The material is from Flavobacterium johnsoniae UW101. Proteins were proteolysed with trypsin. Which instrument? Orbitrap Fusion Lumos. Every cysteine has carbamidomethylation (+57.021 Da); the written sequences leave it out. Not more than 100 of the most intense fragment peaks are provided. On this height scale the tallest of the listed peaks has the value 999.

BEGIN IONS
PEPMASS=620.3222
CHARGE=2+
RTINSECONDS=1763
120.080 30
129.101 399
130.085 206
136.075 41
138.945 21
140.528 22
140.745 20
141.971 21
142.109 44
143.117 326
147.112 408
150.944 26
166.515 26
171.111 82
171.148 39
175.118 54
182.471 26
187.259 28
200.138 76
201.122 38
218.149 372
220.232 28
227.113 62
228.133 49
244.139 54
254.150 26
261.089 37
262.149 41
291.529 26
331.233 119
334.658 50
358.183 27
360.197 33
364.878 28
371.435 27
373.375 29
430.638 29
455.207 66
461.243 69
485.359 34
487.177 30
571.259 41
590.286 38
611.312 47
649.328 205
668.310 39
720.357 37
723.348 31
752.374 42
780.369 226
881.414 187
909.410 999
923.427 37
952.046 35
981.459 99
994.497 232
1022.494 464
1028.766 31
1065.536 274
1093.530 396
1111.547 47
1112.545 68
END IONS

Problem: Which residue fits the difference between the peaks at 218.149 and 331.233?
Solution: Here the gap is 113.084, a match for leucine or isoleucine (L/I) with its residue mass of 113.084.

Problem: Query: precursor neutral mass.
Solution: That works out to 1238.630 Da: (m/z − 1.00728) × 2.

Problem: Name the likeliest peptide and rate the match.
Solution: SRLYEMELAK
Chance of being right: 0.99

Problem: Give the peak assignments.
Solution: {"b7": 909.410, "b8": 1022.494, "y1": 147.112, "y1-H2O": 129.101, "b9": 1093.530, "y2": 218.149, "a9": 1065.536, "a8": 994.497, "b6": 780.369, "y1-NH3": 130.085, "b5": 649.328, "a7": 881.414, "y3": 331.233, "y2-H2O": 200.138, "b7(2+)": 455.207, "b2-NH3": 227.113, "b2": 244.139, "parent-H2O(2+)": 611.312, "a6": 752.374, "Y immonium": 136.075, "y2-NH3": 201.122, "int(EM)": 261.089, "y6": 720.357}

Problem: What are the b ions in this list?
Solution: b2, b5, b6, b7, b8 and b9.